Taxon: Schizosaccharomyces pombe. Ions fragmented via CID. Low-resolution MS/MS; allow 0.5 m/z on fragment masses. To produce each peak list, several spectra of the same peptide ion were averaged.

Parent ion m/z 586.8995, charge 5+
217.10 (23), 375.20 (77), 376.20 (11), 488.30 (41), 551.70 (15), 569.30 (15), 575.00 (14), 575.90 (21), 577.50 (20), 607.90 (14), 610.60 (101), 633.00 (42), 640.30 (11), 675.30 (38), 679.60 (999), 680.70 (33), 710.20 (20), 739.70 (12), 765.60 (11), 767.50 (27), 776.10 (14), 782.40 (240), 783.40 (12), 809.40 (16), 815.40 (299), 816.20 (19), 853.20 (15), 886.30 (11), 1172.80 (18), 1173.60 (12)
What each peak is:
b2: 217.10
y4: 488.30
y15+++: 610.60
y19+++: 767.50
b19+++: 782.40
b20+++: 815.40
Top hit: SEWTKPEEDYHYLRPVLAEVIAER
Confidence: 0.90
Molecular formula: C133H200N34O41
Monoisotopic mass: 2929.4610 Da
Bonds covered: 5 of 23
Protein match: Cytochrome b-c1 complex subunit 7 (qcr7, O74533)
Location: 86-109
Order taken from the database: S1-E2, W3-K5, P6-D9, Y10-E19, I21-R24